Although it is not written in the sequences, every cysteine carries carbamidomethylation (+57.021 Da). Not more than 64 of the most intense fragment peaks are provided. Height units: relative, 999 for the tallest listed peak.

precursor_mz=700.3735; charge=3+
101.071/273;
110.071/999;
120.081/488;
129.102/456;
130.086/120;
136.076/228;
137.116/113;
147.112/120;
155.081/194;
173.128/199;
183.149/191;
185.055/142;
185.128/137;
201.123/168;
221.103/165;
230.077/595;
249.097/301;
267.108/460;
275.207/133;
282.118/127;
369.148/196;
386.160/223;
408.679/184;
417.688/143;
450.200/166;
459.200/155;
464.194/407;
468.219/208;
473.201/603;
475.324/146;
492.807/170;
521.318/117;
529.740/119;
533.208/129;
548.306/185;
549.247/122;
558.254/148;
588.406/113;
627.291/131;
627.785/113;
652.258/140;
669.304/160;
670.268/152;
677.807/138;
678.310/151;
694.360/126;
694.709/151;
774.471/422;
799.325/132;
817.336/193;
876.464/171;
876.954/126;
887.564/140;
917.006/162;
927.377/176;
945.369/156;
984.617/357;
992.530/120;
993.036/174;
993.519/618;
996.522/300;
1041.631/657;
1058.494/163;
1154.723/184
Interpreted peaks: 147.112 (y1 +K), 275.207 (y2 +K), 475.324 (y4 +SL), 588.406 (y5 +I), 774.471 (y7 +GE), 887.564 (y8 +L), 984.617 (y9 +P), 492.807 (y9^2), 1041.631 (y10 +G), 521.318 (y10^2), 1154.723 (y11 +I), 917.006 (y16^2), 267.108 (b2 +EH), 533.208 (b4 +HE), 670.268 (b5 +H), 817.336 (b6 +F), 473.201 (b7^2 +Q), 529.740 (b8^2 +I), 558.254 (b9^2 +G), 129.102 (y1-H2O), 130.086 (y1-NH3), 249.097 (b2-H2O), 386.160 (b3-H2O), 652.258 (b5-H2O), 799.325 (b6-H2O), 927.377 (b7-H2O), 464.194 (b7-H2O^2), 549.247 (b9-H2O^2), 694.360 (prec-H2O^3), 155.081 (int GP), 173.128 (int IS-CO), 201.123 (int IS), 101.071 (Imm-Q), 110.071 (Imm-H), 120.081 (Imm-F)
Candidate: EHHEHFQIGPLGEISLKK
Probability correct: 99%
Monoisotopic mass: 2098.0960 Da
Mass error: +1.3 ppm
Matched intensity: 62%
From protein: Protocadherin Fat 1 (FAT1, Q14517)
Location: 2122-2139
Species: Homo sapiens
Stretches of unproven order: E1-H2, H3-E4, G12-E13, S15-L16

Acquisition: Organism: Homo sapiens. Sample details: material: cultured cells; method: SILAC triplex (light, medium, heavy), Q Exactive HCD DDA; mixed cell types: embryonic stem cells, embryonic stem cell-derived MSC, bone marrow-derived MSC; extract: nuclear protein fraction; fraction: 7. Proteolytic enzyme: trypsin. The spectra were recorded with HCD fragmentation.